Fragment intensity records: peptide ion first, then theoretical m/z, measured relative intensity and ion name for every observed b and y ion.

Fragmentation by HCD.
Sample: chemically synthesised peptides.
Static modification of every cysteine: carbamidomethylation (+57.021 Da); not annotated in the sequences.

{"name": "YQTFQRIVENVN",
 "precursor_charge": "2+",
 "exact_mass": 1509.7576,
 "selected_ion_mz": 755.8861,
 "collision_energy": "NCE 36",
 "peaks": [[133.061, 15, "y1"], [232.129, 9, "y2"], [292.129, 100, "b2"], [393.177, 19, "b3"], [412.706, 21, "b6(2+)"], [469.248, 8, "b7(2+)"], [824.405, 66, "b6"], [843.468, 11, "y7"], [937.489, 44, "b7"], [971.527, 22, "y8"], [1036.557, 30, "b8"], [1118.595, 17, "y9"], [1165.600, 76, "b9"], [1219.643, 72, "y10"], [1279.643, 76, "b10"]]}

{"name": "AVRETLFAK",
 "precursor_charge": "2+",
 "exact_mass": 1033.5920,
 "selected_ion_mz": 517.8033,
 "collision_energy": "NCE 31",
 "peaks": [[147.113, 100, "y1"], [171.113, 5, "b2"], [218.150, 79, "y2"], [365.218, 21, "y3"], [557.304, 11, "b5"], [670.388, 68, "b6"], [708.393, 5, "y6"], [817.457, 95, "b7"], [888.494, 84, "b8"]]}

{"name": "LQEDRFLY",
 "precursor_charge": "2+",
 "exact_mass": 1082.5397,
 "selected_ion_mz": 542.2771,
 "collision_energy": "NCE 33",
 "peaks": [[182.081, 31, "y1"], [242.150, 20, "b2"], [295.165, 4, "y2"], [321.664, 2, "b5(2+)"], [371.193, 1, "b3"], [395.198, 5, "b6(2+)"], [485.735, 1, "y7(2+)"], [598.335, 10, "y4"], [642.321, 8, "b5"], [713.362, 18, "y5"], [789.389, 17, "b6"], [842.404, 100, "y6"], [902.473, 11, "b7"], [970.463, 26, "y7"]]}

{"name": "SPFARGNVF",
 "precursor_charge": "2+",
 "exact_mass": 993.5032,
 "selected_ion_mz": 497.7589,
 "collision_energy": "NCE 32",
 "peaks": [[166.086, 53, "y1"], [185.092, 24, "b2"], [265.155, 8, "y2"], [332.160, 6, "b3"], [365.685, 15, "b7(2+)"], [403.198, 1, "b4"], [415.219, 4, "b8(2+)"], [454.243, 39, "y8(2+)"], [559.299, 4, "b5"], [592.320, 9, "y5"], [616.320, 2, "b6"], [663.357, 46, "y6"], [730.363, 61, "b7"], [810.426, 100, "y7"], [829.432, 26, "b8"], [907.478, 10, "y8"]]}

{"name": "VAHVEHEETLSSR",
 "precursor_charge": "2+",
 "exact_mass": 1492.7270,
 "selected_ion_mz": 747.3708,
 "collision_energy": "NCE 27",
 "peaks": [[175.119, 3, "y1"], [262.151, 2, "y2"], [308.172, 52, "b3"], [349.183, 5, "y3"], [407.240, 23, "b4"], [462.267, 3, "y4"], [536.283, 20, "b5"], [563.315, 5, "y5"], [593.789, 10, "y10(2+)"], [662.318, 100, "y11(2+)"], [673.342, 8, "b6"], [692.357, 10, "y6"], [697.837, 24, "y12(2+)"], [802.384, 7, "b7"], [821.400, 16, "y7"], [931.427, 3, "b8"], [958.459, 36, "y8"], [1032.474, 1, "b9"], [1087.501, 57, "y9"], [1145.559, 3, "b10"], [1186.570, 32, "y10"], [1232.591, 1, "b11"], [1323.629, 2, "y11"]]}

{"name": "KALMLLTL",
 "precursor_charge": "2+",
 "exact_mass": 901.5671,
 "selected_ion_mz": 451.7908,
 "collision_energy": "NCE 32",
 "peaks": [[132.102, 79, "y1"], [200.139, 4, "b2"], [233.150, 100, "y2"], [313.223, 21, "b3"], [346.234, 2, "y3"], [386.243, 3, "b7(2+)"], [444.264, 29, "b4"], [557.348, 92, "b5"], [670.432, 52, "b6"], [771.480, 12, "b7"]]}

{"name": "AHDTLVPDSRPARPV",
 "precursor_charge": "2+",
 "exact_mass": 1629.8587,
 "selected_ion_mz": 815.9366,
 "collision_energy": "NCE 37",
 "peaks": [[209.103, 92, "b2"], [215.139, 18, "y2"], [324.130, 56, "b3"], [371.240, 3, "y3"], [391.735, 70, "y7(2+)"], [425.178, 54, "b4"], [497.775, 22, "y9(2+)"], [538.262, 61, "b5"], [539.330, 37, "y5"], [547.309, 14, "y10(2+)"], [603.851, 10, "y11(2+)"], [637.330, 56, "b6"], [654.375, 100, "y12(2+)"], [708.871, 19, "b13(2+)"], [711.889, 13, "y13(2+)"], [757.397, 7, "b14(2+)"], [780.418, 24, "y14(2+)"], [782.463, 86, "y7"], [849.410, 15, "b8"], [897.490, 5, "y8"], [994.543, 48, "y9"], [1092.543, 3, "b10"], [1093.611, 15, "y10"], [1206.695, 3, "y11"], [1307.743, 7, "y12"], [1422.770, 6, "y13"]]}

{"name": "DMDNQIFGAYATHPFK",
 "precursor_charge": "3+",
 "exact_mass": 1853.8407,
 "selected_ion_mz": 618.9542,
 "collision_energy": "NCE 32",
 "peaks": [[147.113, 22, "y1"], [247.075, 49, "b2"], [294.181, 18, "y2"], [362.102, 20, "b3"], [391.234, 81, "y3"], [432.224, 19, "y7(2+)"], [467.743, 8, "y8(2+)"], [476.145, 16, "b4"], [496.253, 24, "y9(2+)"], [528.293, 17, "y4"], [569.788, 40, "y10(2+)"], [604.203, 26, "b5"], [626.330, 14, "y11(2+)"], [629.341, 41, "y5"], [700.378, 65, "y6"], [717.287, 10, "b6"], [747.380, 6, "y13(2+)"], [863.441, 56, "y7"], [934.478, 24, "y8"], [991.500, 100, "y9"], [1138.568, 100, "y10"], [1251.652, 21, "y11"]]}

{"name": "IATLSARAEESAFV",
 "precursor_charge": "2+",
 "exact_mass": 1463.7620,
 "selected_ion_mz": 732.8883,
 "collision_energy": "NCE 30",
 "peaks": [[118.086, 6, "y1"], [185.128, 19, "b2"], [265.155, 78, "y2"], [286.176, 14, "b3"], [521.780, 8, "b10(2+)"], [565.296, 16, "b11(2+)"], [713.430, 5, "b7"], [913.510, 11, "b9"], [979.484, 9, "y9"], [1042.553, 15, "b10"], [1066.516, 19, "y10"], [1129.585, 14, "b11"], [1179.600, 6, "y11"], [1200.622, 100, "b12"], [1280.648, 11, "y12"], [1347.690, 12, "b13"], [1351.685, 6, "y13"]]}

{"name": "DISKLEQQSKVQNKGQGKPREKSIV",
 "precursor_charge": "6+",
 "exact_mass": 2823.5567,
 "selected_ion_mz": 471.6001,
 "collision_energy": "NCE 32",
 "peaks": [[118.086, 100, "y1"], [229.118, 39, "b2"], [231.170, 15, "y2"], [343.690, 3, "b6(2+)"], [400.235, 12, "y11(3+)"], [414.751, 6, "y7(2+)"], [442.933, 6, "y12(3+)"], [444.245, 4, "b4"], [462.253, 7, "b12(3+)"], [480.948, 6, "y13(3+)"], [507.309, 17, "y9(2+)"], [523.634, 6, "y14(3+)"], [556.657, 21, "y15(3+)"], [557.329, 14, "b5"], [571.338, 11, "y10(2+)"], [575.340, 3, "y5"], [599.355, 19, "y16(3+)"], [599.849, 57, "y11(2+)"], [628.366, 29, "y17(3+)"], [663.896, 7, "y12(2+)"], [671.052, 10, "y18(3+)"], [713.738, 17, "y19(3+)"], [720.918, 8, "y13(2+)"], [750.749, 12, "b20(3+)"], [756.752, 14, "y20(3+)"], [784.947, 4, "y14(2+)"], [828.494, 14, "y7"], [834.481, 7, "y15(2+)"], [1013.610, 4, "y9"]]}

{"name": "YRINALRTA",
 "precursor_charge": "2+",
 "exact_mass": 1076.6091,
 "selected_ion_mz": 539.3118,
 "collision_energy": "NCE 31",
 "peaks": [[191.103, 36, "y2"], [320.172, 41, "b2"], [444.264, 100, "b7(2+)"], [457.780, 14, "y8(2+)"], [494.788, 35, "b8(2+)"], [547.299, 14, "b4"], [618.336, 32, "b5"], [645.368, 53, "y6"], [731.420, 34, "b6"], [758.452, 99, "y7"]]}

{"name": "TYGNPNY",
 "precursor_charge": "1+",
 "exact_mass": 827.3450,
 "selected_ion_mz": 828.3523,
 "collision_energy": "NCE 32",
 "peaks": [[182.081, 2, "y1"], [265.118, 16, "b2"], [296.124, 19, "y2"], [322.140, 9, "b3"], [393.177, 100, "y3"], [436.183, 9, "b4"], [507.220, 2, "y4"], [533.235, 6, "b5"]]}

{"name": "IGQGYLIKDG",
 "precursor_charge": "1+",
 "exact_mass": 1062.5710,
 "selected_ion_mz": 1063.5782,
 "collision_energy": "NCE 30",
 "peaks": [[171.113, 3, "b2"], [299.171, 26, "b3"], [319.161, 69, "y3"], [356.193, 20, "b4"], [432.245, 38, "y4"], [519.256, 86, "b5"], [545.329, 34, "y5"], [632.340, 100, "b6"], [708.393, 12, "y6"], [745.424, 38, "b7"], [765.414, 21, "y7"], [873.519, 14, "b8"], [893.473, 8, "y8"], [950.494, 21, "y9"], [988.546, 47, "b9"]]}